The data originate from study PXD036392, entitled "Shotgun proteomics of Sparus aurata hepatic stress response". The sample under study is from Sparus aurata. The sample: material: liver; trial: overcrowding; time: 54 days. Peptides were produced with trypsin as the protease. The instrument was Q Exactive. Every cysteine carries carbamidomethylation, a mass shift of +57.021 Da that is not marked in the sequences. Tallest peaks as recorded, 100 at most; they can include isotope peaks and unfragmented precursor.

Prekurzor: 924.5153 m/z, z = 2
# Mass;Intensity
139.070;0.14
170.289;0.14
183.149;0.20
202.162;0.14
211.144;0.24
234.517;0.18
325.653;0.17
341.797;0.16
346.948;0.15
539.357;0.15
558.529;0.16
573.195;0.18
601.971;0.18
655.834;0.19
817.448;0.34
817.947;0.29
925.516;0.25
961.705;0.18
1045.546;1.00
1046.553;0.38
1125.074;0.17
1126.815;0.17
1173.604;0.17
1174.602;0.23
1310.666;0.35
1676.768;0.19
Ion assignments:
mz,ion
1045.55,y10
1173.60,y11
1310.67,y12
655.83,y12++
817.45,y15++
817.95,y15++ isotope
1046.55,y10 isotope
1174.60,y11 isotope
Suggested sequence: TLPILHQPSEQIVSSAK
Confidence: high, 90%
Alternative assignments: none
Modified residues: none
Chemical formula: C82H138N22O26
Mass error: +0.4 ppm
Matched intensity: 48%
Cleavages seen: 4 of 16
Protein's organism: Sparus aurata